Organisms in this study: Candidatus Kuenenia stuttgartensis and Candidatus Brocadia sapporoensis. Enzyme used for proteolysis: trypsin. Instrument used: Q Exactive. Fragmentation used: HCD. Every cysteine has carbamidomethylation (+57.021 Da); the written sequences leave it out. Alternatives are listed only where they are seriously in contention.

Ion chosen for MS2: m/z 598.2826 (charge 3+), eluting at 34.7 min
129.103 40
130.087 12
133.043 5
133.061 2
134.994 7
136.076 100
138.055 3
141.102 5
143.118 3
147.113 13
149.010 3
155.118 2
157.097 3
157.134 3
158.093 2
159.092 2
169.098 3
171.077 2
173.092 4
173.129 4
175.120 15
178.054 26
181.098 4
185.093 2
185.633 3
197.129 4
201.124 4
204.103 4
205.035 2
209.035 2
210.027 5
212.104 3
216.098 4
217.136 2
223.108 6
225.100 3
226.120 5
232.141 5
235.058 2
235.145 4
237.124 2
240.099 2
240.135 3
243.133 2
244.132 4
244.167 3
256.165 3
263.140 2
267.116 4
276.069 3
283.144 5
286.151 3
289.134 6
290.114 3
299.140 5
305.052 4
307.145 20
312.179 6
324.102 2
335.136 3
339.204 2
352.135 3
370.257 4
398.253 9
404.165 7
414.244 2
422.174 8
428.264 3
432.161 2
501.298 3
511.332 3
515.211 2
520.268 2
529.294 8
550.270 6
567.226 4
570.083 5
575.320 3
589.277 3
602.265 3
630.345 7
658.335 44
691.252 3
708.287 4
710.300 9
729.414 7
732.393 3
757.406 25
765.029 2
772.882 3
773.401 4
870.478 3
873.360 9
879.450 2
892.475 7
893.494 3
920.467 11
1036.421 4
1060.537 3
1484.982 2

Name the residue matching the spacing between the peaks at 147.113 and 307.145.
Delta = 160.032; match: cysteine (C) with carbamidomethylation (residue mass 160.031).

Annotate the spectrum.
y1 at 147.113; y2 at 307.145; y3 at 422.174; y4 at 550.270; y5 at 710.300; y6 at 873.360; y7 at 1036.421; b3 at 398.253; b4 at 529.294; b5 at 658.335; b6 at 757.406; b7 at 920.467; y1-H2O at 129.103; y1-NH3 at 130.087; y2-H2O at 289.134; y2-NH3 at 290.114; y3-H2O at 404.165; a3 at 370.257; a4 at 501.298; a5 at 630.345; a6 at 729.414; a7 at 892.475; internal VY-CO at 235.145; internal KD at 244.132; internal VY at 263.140; internal YC at 324.102; internal YCKD at 567.226; C(cam) immonium at 133.043; Y immonium at 136.076

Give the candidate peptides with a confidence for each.
1) RQIMEVYYCKDCK: very strong

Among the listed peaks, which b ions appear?
b3, b4, b5, b6 and b7.

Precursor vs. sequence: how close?
The m/z should be 598.2775 in theory, so the error is +8.5 ppm.